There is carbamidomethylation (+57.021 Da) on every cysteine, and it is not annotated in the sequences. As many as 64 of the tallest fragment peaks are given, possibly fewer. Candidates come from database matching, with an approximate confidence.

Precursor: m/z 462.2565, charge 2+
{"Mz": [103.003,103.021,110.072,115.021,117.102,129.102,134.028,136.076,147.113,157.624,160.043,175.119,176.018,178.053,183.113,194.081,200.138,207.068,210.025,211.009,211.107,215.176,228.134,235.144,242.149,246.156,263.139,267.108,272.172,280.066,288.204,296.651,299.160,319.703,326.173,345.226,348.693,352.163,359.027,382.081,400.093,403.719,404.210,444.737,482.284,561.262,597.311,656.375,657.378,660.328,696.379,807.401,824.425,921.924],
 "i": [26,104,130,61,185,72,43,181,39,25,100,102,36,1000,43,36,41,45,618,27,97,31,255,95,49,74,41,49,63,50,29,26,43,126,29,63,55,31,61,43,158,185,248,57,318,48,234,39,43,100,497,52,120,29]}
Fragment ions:
  175.119 y_1 +R
  246.156 y_2 +A
  345.226 y_3 +V
  482.284 y_4 +H
  597.311 y_5 +D
  299.160 y_5^2+
  696.379 y_6 +V
  348.693 y_6^2+
  228.134 b_2 +VQ
  403.719 y_7-H2O^2+
  404.210 y_7-NH3^2+
  211.107 b_2-NH3
  200.138 a_2
  352.163 internal-VDH
  110.072 immonium H
Match: VQVDHVAR
ID confidence: firm
Runners-up: none
Molecular formula: C39H66N14O12
Calculated mass: 922.4985 Da
Error: -0.0 ppm
Bond coverage: 6 of 7
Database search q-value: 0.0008
Order not shown by the fragments: V1-Q2

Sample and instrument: Protein cleavage by trypsin. The measurements used Q Exactive as the mass spectrometer and HCD for fragmentation.